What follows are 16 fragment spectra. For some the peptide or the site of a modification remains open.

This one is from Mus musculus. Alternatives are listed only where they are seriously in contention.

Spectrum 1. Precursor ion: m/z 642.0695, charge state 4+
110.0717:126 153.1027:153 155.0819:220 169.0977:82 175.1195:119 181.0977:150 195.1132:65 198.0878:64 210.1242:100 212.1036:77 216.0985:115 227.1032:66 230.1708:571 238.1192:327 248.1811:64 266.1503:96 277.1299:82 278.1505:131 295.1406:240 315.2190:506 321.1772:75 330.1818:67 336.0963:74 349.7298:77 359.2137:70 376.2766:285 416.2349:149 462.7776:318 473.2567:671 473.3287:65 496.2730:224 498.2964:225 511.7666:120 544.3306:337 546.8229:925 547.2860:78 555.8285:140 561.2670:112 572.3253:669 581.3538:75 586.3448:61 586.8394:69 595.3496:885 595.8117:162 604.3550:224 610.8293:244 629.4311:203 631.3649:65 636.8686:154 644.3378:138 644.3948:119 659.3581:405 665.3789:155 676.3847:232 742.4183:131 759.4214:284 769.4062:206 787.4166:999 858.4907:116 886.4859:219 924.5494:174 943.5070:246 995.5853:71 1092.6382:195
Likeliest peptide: (+229.16)-GEGVSQVGPGT(+79.97)PPAPES(+79.97)PRK(+229.16)
Match probability: 0.99
Matched peaks: [(155.0819, "internal GP"), (169.0977, "internal PA"), (195.1132, "internal PP"), (198.0878, "internal SQ-H2O"), (212.1036, "internal GPG"), (216.0985, "internal SQ"), (227.1032, "internal PE"), (230.1708, "intact tag"), (266.1503, "y4+++"), (315.2190, "y3++"), (336.0963, "internal PGT(+79.97)"), (349.7298, "y4-H3PO4++"), (376.2766, "y1"), (416.2349, "b2"), (462.7776, "y6-H3PO4++"), (473.2567, "b3"), (498.2964, "y7-H3PO4++"), (511.7666, "y6++"), (544.3306, "a4"), (546.8229, "y8-H3PO4++"), (547.2860, "y7++"), (572.3253, "b4"), (595.3496, "y9-H3PO4++"), (595.8117, "y8++"), (629.4311, "y3"), (631.3649, "a5"), (644.3378, "y9++"), (659.3581, "b5"), (759.4214, "a6"), (769.4062, "b6-H2O"), (787.4166, "b6"), (858.4907, "a7"), (886.4859, "b7"), (924.5494, "y6-H3PO4"), (943.5070, "b8"), (995.5853, "y7-H3PO4"), (1092.6382, "y8-H3PO4")]

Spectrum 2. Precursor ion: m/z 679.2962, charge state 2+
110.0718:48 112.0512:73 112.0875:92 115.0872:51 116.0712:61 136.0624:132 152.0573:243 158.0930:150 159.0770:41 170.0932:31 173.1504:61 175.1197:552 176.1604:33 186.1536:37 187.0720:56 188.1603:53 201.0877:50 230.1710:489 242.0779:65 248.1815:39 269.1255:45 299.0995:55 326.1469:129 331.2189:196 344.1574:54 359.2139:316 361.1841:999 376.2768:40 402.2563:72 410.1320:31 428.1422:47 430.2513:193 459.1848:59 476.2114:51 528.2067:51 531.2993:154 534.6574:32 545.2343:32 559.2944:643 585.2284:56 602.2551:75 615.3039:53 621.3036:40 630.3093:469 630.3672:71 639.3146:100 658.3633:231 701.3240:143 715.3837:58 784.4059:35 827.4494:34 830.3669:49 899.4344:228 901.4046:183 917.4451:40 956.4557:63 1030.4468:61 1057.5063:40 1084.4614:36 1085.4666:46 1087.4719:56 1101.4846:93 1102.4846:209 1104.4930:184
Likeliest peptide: (+229.16)-EAEVGS(+79.97)DGER
Match probability: 0.99
Matched peaks: [(112.0875, "imm. R-NH3"), (158.0930, "y1-NH3"), (159.0770, "internal GE-CO"), (175.1197, "y1"), (187.0720, "internal GE"), (201.0877, "internal AE"), (230.1710, "intact tag"), (331.2189, "a1"), (344.1574, "y3-NH3"), (359.2139, "b1"), (361.1841, "y3"), (402.2563, "a2"), (430.2513, "b2"), (459.1848, "y4-NH3"), (476.2114, "y4"), (531.2993, "a3"), (545.2343, "y5-H3PO4"), (559.2944, "b3"), (602.2551, "y6-H3PO4"), (630.3093, "prec-H3PO4++"), (630.3672, "a4"), (658.3633, "b4"), (701.3240, "y7-H3PO4"), (715.3837, "b5"), (784.4059, "b6-H3PO4"), (830.3669, "y8-H3PO4"), (899.4344, "b7-H3PO4"), (901.4046, "y9-H3PO4"), (956.4557, "b8-H3PO4")]

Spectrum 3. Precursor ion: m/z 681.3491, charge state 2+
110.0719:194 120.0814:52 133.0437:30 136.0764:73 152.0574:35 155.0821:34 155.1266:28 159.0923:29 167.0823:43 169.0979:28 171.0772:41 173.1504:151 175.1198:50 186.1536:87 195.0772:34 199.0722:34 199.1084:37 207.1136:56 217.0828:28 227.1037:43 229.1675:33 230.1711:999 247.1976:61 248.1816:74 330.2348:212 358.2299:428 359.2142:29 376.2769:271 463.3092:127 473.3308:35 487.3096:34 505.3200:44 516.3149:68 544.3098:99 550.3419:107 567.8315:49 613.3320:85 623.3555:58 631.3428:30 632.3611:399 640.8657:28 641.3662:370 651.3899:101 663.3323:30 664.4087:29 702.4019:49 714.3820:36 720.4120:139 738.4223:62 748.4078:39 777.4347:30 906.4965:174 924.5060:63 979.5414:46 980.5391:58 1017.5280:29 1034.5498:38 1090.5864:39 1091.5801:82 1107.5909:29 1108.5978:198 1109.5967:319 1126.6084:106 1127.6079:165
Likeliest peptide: (+229.16)-QWS(+79.97)TSSK(+229.16)
Match probability: 0.85
Next best: (+229.16)-QWST(+79.97)SSK(+229.16) - 0.10
Matched peaks (best match): [(159.0923, "imm. W"), (230.1711, "intact tag"), (330.2348, "a1"), (358.2299, "b1"), (376.2769, "y1"), (463.3092, "y2"), (516.3149, "a2"), (544.3098, "b2"), (550.3419, "y3"), (613.3320, "b3-H3PO4"), (632.3611, "prec-H3PO4++"), (651.3899, "y4"), (714.3820, "b4-H3PO4"), (720.4120, "y5-H3PO4"), (906.4965, "y6-H3PO4")]

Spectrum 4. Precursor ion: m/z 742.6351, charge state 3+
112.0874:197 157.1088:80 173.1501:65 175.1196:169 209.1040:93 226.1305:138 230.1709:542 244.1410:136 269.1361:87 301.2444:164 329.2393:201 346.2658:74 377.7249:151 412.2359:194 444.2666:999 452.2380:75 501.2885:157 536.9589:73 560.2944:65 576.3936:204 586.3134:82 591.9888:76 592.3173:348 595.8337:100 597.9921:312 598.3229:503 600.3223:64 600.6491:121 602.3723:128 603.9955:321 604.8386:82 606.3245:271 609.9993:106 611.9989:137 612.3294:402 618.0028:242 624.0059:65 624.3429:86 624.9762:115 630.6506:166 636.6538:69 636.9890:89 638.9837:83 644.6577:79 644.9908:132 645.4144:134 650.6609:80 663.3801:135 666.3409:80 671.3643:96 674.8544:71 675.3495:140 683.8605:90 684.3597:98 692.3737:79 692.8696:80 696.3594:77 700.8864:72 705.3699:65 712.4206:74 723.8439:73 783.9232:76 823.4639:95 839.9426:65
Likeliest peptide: (+229.16)-VDGPRS(+79.97)PS(+79.97)YGRS(+79.97)RS(+79.97)R
Match probability: 0.50
Next best: (+229.16)-VDGPRS(+79.97)PS(+79.97)Y(+79.97)GRSRS(+79.97)R - 0.20; (+229.16)-VDGPRS(+79.97)PSY(+79.97)GRS(+79.97)RS(+79.97)R - 0.20
Matched peaks (best match): [(112.0874, "imm. R-NH3"), (157.1088, "y1-H2O"), (175.1196, "y1"), (230.1709, "intact tag"), (244.1410, "y2-H3PO4"), (301.2444, "a1"), (329.2393, "b1"), (377.7249, "b5++"), (412.2359, "b6-H3PO4++"), (444.2666, "b2"), (501.2885, "b3"), (823.4639, "b6-H3PO4")]

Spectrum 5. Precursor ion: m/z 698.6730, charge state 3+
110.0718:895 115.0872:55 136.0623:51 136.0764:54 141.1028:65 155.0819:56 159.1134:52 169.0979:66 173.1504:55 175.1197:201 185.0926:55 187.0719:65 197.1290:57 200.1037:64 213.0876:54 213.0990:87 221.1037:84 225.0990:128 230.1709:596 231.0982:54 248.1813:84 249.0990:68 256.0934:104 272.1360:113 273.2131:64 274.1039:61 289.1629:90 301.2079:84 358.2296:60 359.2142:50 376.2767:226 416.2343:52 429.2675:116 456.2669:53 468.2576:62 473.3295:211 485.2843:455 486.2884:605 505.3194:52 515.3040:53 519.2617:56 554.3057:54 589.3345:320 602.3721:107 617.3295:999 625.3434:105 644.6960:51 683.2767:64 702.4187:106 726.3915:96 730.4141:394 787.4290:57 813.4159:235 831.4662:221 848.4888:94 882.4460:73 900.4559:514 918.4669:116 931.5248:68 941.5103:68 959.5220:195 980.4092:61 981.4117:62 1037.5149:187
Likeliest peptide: (+229.16)-AGAGMITQHSSTAS(+79.97)PVNR
Match probability: 0.98
Matched peaks: [(110.0718, "imm. H"), (175.1197, "y1"), (197.1290, "internal PV"), (225.0990, "internal HS"), (230.1709, "intact tag"), (272.1360, "y2-NH3"), (273.2131, "a1"), (289.1629, "y2"), (301.2079, "b1"), (358.2296, "b2"), (429.2675, "b3"), (468.2576, "y4-NH3"), (485.2843, "y4"), (486.2884, "b4"), (519.2617, "y10-H3PO4++"), (554.3057, "y5-H3PO4"), (589.3345, "a5"), (617.3295, "b5"), (625.3434, "y6-H3PO4"), (702.4187, "a6"), (726.3915, "y7-H3PO4"), (730.4141, "b6"), (813.4159, "y8-H3PO4"), (831.4662, "b7"), (900.4559, "y9-H3PO4"), (931.5248, "a8"), (941.5103, "b8-H2O"), (959.5220, "b8"), (981.4117, "y9-NH3"), (1037.5149, "y10-H3PO4")]

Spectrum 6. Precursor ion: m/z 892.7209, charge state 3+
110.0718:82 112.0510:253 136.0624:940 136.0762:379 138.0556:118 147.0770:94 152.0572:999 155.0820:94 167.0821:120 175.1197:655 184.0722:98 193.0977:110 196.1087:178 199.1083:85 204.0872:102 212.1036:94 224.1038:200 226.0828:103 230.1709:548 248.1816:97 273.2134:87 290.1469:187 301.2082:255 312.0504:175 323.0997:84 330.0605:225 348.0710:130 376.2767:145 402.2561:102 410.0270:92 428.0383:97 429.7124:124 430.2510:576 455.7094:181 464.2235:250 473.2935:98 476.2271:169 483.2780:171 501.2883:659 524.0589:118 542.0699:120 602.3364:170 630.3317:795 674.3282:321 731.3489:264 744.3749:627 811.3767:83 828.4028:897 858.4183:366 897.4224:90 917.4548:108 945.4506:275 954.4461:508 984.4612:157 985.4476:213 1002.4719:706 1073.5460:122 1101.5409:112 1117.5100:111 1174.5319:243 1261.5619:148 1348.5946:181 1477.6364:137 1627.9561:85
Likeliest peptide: (+229.16)-AEAENNSGVESSGYGS(+79.97)PGPTWDR
Match probability: 0.99
Matched peaks: [(136.0762, "imm. Y"), (155.0820, "internal PG"), (175.1197, "y1"), (199.1083, "internal PT"), (230.1709, "intact tag"), (273.2134, "a1"), (290.1469, "y2"), (301.2082, "b1"), (402.2561, "a2"), (430.2510, "b2"), (473.2935, "a3"), (476.2271, "y3"), (483.2780, "b3-H2O"), (501.2883, "b3"), (602.3364, "a4"), (630.3317, "b4"), (674.3282, "y5"), (731.3489, "y6"), (744.3749, "b5"), (811.3767, "y7-NH3"), (828.4028, "y7"), (858.4183, "b6"), (897.4224, "y8-H3PO4"), (917.4548, "a7"), (945.4506, "b7"), (954.4461, "y9-H3PO4"), (984.4612, "b8-H2O"), (985.4476, "b8-NH3"), (1002.4719, "b8"), (1073.5460, "a9"), (1101.5409, "b9"), (1117.5100, "y10-H3PO4"), (1174.5319, "y11-H3PO4"), (1261.5619, "y12-H3PO4"), (1348.5946, "y13-H3PO4"), (1477.6364, "y14-H3PO4")]

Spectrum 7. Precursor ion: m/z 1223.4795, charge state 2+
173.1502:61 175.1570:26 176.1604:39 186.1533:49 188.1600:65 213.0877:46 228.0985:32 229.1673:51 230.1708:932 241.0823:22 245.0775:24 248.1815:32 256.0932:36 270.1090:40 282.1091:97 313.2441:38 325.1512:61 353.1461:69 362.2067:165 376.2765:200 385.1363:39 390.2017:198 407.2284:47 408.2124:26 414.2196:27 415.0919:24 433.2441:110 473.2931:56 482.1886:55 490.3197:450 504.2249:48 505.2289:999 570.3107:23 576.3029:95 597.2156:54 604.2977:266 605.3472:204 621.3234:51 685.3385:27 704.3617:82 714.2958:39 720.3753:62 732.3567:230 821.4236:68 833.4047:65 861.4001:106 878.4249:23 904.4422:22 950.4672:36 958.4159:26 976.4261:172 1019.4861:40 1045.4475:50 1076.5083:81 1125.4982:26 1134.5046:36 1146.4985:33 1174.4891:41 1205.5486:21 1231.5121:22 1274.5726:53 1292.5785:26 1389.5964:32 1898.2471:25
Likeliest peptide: (+229.16)-C(+57.02)DVQEDS(+79.97)EGS(+79.97)ETDDNK(+229.16)
Match probability: 0.99
Matched peaks: [(230.1708, "intact tag"), (245.0775, "internal ED"), (362.2067, "a1"), (376.2765, "y1"), (390.2017, "b1"), (473.2931, "y2-NH3"), (490.3197, "y2"), (505.2289, "b2"), (576.3029, "a3"), (604.2977, "b3"), (605.3472, "y3"), (704.3617, "a4"), (720.3753, "y4"), (732.3567, "b4"), (821.4236, "y5"), (833.4047, "a5"), (861.4001, "b5"), (950.4672, "y6"), (958.4159, "b6-H2O"), (976.4261, "b6"), (1019.4861, "y7-H3PO4"), (1045.4475, "b7-H3PO4"), (1076.5083, "y8-H3PO4"), (1174.4891, "y8"), (1205.5486, "y9-H3PO4"), (1231.5121, "b9-H3PO4")]

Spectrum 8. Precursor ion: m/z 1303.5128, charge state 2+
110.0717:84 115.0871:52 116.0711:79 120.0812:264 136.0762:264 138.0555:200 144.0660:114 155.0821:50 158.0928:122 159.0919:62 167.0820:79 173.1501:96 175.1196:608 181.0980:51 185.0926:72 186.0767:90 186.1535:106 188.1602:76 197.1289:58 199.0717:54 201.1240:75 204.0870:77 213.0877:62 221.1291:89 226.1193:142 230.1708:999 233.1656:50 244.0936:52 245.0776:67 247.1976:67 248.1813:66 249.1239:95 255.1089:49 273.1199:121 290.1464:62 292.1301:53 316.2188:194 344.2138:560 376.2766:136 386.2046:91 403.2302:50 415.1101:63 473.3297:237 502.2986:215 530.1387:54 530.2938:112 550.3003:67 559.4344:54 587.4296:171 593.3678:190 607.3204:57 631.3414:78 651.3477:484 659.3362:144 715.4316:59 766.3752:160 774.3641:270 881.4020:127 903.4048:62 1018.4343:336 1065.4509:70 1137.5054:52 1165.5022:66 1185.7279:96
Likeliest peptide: (+229.16)-NWEDEDFYDS(+79.97)DDDTFLDR
Match probability: 0.95
Next best: (+229.16)-NWEDEDFY(+79.97)DSDDDTFLDR - 0.05
Matched peaks (best match): [(120.0812, "imm. F"), (136.0762, "imm. Y"), (158.0928, "y1-NH3"), (159.0919, "imm. W"), (175.1196, "y1"), (221.1291, "internal TF-CO"), (230.1708, "intact tag"), (245.0776, "internal ED"), (249.1239, "internal TF"), (273.1199, "y2-NH3"), (290.1464, "y2"), (316.2188, "a1"), (344.2138, "b1"), (386.2046, "y3-NH3"), (403.2302, "y3"), (502.2986, "a2"), (530.2938, "b2"), (550.3003, "y4"), (631.3414, "a3"), (651.3477, "y5"), (659.3362, "b3"), (766.3752, "y6"), (774.3641, "b4"), (881.4020, "y7"), (903.4048, "b5"), (1018.4343, "b6"), (1065.4509, "y9-H3PO4"), (1137.5054, "a7"), (1165.5022, "b7")]

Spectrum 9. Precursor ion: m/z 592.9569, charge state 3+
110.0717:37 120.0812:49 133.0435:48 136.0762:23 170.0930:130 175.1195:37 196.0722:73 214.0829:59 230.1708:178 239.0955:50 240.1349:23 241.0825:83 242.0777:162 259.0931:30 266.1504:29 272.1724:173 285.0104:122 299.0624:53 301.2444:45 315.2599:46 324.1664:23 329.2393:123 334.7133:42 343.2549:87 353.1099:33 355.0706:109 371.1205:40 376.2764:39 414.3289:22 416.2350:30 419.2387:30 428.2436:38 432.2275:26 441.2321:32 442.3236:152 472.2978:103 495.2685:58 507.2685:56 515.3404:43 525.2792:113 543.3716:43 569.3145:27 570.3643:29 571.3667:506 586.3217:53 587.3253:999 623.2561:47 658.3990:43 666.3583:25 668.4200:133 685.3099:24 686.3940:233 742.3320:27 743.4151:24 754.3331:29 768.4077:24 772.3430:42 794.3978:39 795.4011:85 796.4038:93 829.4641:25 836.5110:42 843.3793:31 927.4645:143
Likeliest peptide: (+229.16)-VIEPPAASC(+57.02)PSS(+79.97)PR
Match probability: 0.85
Next best: (+229.16)-VIEPPAASC(+57.02)PS(+79.97)SPR - 0.10
Matched peaks (best match): [(133.0435, "imm. C(cam)"), (175.1195, "y1"), (230.1708, "intact tag"), (240.1349, "internal PAA"), (266.1504, "internal PPA"), (272.1724, "y2"), (301.2444, "a1"), (329.2393, "b1"), (414.3289, "a2"), (442.3236, "b2"), (525.2792, "y5-H3PO4"), (543.3716, "a3"), (571.3667, "b3"), (623.2561, "y5"), (668.4200, "b4"), (685.3099, "y6-H3PO4"), (772.3430, "y7-H3PO4"), (836.5110, "b6"), (843.3793, "y8-H3PO4")]

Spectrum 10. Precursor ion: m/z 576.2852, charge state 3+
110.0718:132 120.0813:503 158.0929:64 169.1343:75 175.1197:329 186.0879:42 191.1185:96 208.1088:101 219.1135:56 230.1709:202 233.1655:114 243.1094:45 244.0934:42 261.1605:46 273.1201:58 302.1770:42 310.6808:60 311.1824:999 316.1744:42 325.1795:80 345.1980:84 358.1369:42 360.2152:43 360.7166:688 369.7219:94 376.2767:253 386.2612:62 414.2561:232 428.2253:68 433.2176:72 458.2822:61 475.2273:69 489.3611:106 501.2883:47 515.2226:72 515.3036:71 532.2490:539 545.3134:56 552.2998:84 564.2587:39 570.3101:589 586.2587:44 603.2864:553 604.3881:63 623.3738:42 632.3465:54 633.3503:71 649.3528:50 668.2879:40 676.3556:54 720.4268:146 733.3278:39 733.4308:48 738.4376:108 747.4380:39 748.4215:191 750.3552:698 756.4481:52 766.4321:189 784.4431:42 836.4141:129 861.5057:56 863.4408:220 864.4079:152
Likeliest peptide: (+229.16)-PSSS(+79.97)PVIFAGGQDR
Match probability: 0.95
Matched peaks: [(120.0813, "imm. F"), (158.0929, "y1-NH3"), (175.1197, "y1"), (186.0879, "internal GQ"), (191.1185, "internal FA-CO"), (219.1135, "internal FA"), (230.1709, "intact tag"), (233.1655, "internal IF-CO"), (243.1094, "internal GGQ"), (244.0934, "internal QD"), (261.1605, "internal IF"), (273.1201, "y2-NH3"), (358.1369, "internal GGQD"), (386.2612, "a2"), (414.2561, "b2"), (475.2273, "y4"), (501.2883, "b3"), (515.2226, "y5-NH3"), (532.2490, "y5"), (570.3101, "b4-H3PO4"), (586.2587, "y6-NH3"), (603.2864, "y6"), (668.2879, "b4"), (733.3278, "y7-NH3"), (750.3552, "y7"), (766.4321, "b6-H3PO4"), (836.4141, "a6"), (863.4408, "y8"), (864.4079, "b6")]

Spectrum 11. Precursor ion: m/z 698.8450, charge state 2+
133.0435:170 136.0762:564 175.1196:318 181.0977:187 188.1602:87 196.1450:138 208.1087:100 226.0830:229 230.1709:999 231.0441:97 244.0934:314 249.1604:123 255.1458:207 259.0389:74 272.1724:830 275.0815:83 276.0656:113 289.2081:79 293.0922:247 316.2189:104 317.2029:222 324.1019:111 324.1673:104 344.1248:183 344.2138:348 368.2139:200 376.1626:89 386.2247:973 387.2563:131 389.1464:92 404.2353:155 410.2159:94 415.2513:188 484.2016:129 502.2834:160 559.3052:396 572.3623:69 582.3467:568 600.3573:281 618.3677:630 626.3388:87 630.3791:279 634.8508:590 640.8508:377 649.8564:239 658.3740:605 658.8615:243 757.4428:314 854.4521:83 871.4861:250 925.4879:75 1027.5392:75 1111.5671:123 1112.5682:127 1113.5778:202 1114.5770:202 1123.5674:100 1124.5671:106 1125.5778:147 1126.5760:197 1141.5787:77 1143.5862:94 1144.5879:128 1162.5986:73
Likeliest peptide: (+229.16)-NASGVVNSS(+79.97)PR
Match probability: 0.95
Next best: (+229.16)-NASGVVNS(+79.97)SPR - 0.05
Matched peaks (best match): [(175.1196, "y1"), (230.1709, "intact tag"), (255.1458, "y2-NH3"), (272.1724, "y2"), (316.2189, "a1"), (344.2138, "b1"), (387.2563, "a2"), (415.2513, "b2"), (502.2834, "b3"), (559.3052, "b4"), (630.3791, "a5"), (649.8564, "prec-H3PO4++"), (658.3740, "b5"), (757.4428, "b6"), (854.4521, "b7-NH3"), (871.4861, "b7"), (1027.5392, "b9-H3PO4")]

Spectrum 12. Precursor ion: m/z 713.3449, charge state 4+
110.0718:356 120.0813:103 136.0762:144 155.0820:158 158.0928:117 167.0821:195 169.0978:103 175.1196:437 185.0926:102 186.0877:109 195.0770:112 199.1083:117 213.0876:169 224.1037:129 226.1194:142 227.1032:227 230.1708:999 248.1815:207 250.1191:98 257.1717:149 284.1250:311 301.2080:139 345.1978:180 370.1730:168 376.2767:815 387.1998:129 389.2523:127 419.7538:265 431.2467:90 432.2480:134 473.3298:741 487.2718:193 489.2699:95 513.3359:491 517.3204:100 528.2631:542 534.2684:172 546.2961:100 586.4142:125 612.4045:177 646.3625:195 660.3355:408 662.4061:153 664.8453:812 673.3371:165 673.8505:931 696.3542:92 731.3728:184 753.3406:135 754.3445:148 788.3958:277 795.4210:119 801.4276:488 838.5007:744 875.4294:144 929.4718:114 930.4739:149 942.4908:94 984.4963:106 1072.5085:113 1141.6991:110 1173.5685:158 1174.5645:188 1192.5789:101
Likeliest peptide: (+229.16)-AMGGNAGSQS(+79.97)PGVNSSDSVPEVHK(+229.16)
Match probability: 0.55
Next best: (+229.16)-AMGGNAGSQSPGVNSS(+79.97)DSVPEVHK(+229.16) - 0.15; (+229.16)-AMGGNAGSQSPGVNS(+79.97)SDSVPEVHK(+229.16) - 0.15; (+229.16)-AMGGNAGSQSPGVNSSDS(+79.97)VPEVHK(+229.16) - 0.10
Matched peaks (best match): [(110.0718, "imm. H"), (230.1708, "intact tag"), (257.1717, "y2++"), (301.2080, "b1"), (376.2767, "y1"), (419.7538, "y5++"), (432.2480, "b2"), (489.2699, "b3"), (513.3359, "y2"), (546.2961, "b4"), (612.4045, "y3"), (660.3355, "b5"), (731.3728, "b6"), (788.3958, "b7"), (838.5007, "y5"), (875.4294, "b8"), (1072.5085, "b10-H3PO4")]

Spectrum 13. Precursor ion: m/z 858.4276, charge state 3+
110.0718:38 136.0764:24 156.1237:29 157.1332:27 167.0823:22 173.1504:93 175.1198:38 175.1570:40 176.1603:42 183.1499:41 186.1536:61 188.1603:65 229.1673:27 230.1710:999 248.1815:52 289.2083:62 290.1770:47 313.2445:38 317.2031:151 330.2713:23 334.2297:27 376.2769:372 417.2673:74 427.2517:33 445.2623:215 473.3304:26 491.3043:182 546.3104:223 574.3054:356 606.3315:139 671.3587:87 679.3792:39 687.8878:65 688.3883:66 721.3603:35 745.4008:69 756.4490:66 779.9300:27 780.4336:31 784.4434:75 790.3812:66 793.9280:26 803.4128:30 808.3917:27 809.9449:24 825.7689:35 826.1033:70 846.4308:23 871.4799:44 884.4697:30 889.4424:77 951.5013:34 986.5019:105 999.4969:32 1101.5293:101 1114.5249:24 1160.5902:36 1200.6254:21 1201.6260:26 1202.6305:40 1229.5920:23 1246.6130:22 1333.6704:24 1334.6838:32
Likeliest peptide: unknown

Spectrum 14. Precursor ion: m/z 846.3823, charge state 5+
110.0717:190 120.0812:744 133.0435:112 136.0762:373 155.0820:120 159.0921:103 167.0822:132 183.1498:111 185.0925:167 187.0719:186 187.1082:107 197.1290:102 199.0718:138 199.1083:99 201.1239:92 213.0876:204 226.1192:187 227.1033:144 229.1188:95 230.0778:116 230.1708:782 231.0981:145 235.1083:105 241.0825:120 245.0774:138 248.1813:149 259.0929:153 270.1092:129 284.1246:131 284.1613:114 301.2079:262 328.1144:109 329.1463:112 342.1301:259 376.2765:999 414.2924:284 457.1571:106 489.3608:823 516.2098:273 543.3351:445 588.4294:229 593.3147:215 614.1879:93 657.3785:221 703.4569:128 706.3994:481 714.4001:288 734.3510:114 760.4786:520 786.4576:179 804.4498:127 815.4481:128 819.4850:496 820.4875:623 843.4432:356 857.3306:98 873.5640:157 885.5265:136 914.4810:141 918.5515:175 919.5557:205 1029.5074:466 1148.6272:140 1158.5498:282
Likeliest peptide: unidentified

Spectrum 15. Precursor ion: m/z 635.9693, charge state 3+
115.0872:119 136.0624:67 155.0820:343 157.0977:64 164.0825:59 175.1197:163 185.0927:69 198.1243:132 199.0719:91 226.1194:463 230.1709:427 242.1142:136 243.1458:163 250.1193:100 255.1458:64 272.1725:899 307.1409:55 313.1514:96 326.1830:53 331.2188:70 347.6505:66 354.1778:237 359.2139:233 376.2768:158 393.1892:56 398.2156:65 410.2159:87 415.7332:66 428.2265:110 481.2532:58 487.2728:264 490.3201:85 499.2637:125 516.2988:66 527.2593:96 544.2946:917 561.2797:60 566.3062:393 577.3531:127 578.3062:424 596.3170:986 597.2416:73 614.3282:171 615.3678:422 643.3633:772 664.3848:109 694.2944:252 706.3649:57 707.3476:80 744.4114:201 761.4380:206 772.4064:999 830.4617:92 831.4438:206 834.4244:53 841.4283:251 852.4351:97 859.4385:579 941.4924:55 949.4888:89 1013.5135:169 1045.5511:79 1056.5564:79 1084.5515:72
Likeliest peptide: (+229.16)-EQGVESPGAQPASS(+79.97)PR
Match probability: 0.98
Matched peaks: [(155.0820, "internal PG"), (157.0977, "internal GV"), (175.1197, "y1"), (185.0927, "internal SP"), (198.1243, "internal QP-CO"), (226.1194, "internal QP"), (230.1709, "intact tag"), (242.1142, "internal SPG"), (255.1458, "y2-NH3"), (272.1725, "y2"), (313.1514, "internal SPGA"), (331.2188, "a1"), (347.6505, "y6++"), (354.1778, "internal PGAQ"), (359.2139, "b1"), (428.2265, "y4-H3PO4"), (487.2728, "b2"), (499.2637, "y5-H3PO4"), (516.2988, "a3"), (544.2946, "b3"), (596.3170, "y6-H3PO4"), (597.2416, "y5"), (615.3678, "a4"), (643.3633, "b4"), (694.2944, "y6"), (744.4114, "a5"), (772.4064, "b5"), (831.4438, "a6"), (841.4283, "b6-H2O"), (852.4351, "y9-H3PO4"), (859.4385, "b6"), (949.4888, "y10-H3PO4"), (1013.5135, "b8"), (1056.5564, "a9"), (1084.5515, "b9")]

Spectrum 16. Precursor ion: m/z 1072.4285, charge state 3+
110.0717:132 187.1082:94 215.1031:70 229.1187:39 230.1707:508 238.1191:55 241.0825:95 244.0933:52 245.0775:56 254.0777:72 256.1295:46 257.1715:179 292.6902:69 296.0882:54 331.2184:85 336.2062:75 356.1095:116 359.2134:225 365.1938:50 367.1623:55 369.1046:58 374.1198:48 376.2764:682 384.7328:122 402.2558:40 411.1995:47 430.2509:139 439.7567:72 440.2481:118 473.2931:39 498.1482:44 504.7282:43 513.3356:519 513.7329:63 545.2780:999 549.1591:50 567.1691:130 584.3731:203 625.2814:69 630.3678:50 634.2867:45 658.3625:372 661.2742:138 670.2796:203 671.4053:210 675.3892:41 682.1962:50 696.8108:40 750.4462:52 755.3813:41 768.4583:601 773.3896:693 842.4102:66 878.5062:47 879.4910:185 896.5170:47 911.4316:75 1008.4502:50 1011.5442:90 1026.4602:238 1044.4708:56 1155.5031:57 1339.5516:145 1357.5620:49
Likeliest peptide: (+229.16)-EADIDS(+79.97)S(+79.97)DES(+79.97)DVEEDVDQPSAHK(+229.16)
Match probability: 0.99
Matched peaks: [(110.0717, "imm. H"), (187.1082, "internal DV-CO"), (215.1031, "internal DV"), (229.1187, "internal DI"), (230.1707, "intact tag"), (238.1191, "internal PSA-H2O"), (244.0933, "internal DQ"), (245.0775, "internal DE"), (256.1295, "internal PSA"), (257.1715, "y2++"), (292.6902, "y3++"), (331.2184, "a1"), (336.2062, "y4++"), (356.1095, "internal EED-H2O"), (359.2134, "b1"), (374.1198, "internal EED"), (376.2764, "y1"), (384.7328, "y5++"), (402.2558, "a2"), (430.2509, "b2"), (439.7567, "y6-H2O++"), (440.2481, "y6-NH3++"), (513.3356, "y2"), (545.2780, "b3"), (584.3731, "y3"), (630.3678, "a4"), (658.3625, "b4"), (671.4053, "y4"), (750.4462, "y5-H2O"), (755.3813, "b5-H2O"), (768.4583, "y5"), (773.3896, "b5"), (842.4102, "b6-H3PO4"), (878.5062, "y6-H2O"), (879.4910, "y6-NH3"), (896.5170, "y6"), (1011.5442, "y7")]